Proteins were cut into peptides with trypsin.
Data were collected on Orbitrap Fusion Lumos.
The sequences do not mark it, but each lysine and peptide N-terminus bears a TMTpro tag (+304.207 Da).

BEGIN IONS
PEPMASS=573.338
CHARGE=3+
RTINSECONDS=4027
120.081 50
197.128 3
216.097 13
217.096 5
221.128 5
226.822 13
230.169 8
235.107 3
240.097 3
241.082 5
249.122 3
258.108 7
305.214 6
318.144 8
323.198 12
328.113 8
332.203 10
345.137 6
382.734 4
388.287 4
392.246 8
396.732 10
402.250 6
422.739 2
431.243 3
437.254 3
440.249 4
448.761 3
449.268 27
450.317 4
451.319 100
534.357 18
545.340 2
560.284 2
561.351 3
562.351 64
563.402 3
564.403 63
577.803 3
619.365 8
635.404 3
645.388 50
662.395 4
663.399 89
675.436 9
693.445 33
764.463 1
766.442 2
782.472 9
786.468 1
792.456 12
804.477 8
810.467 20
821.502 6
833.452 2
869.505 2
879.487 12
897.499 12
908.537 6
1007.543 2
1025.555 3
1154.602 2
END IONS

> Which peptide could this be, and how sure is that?
#1 SGITFSQELK: 99%

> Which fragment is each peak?
imm F at 120.08, internal SQ at 216.10, internal FS-H2O at 217.10, internal TF-CO at 221.13, internal FS at 235.11, internal QE-H2O at 240.10, internal TF at 249.12, internal QE at 258.11, intact tag at 305.21, internal SQE at 345.14, b1 at 392.25, y4-H2O²⁺ at 402.25, b2 at 449.27, y1 at 451.32, a3 at 534.36, b3 at 562.35, y2 at 564.40, a4 at 635.40, b4-H2O at 645.39, b4 at 663.40, y3-H2O at 675.44, y3 at 693.45, a5 at 782.47, b5-H2O at 792.46, y4-NH3 at 804.48, b5 at 810.47, y4 at 821.50, a6 at 869.51, b6-H2O at 879.49, b6 at 897.50, y5 at 908.54, b7-H2O at 1007.54, b7 at 1025.56, b8 at 1154.60

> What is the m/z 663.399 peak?
m/z 663.399 is b4: the first 4 residues (SGIT), charge 1+.

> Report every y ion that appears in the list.
y1, y2, y3, y4 and y5.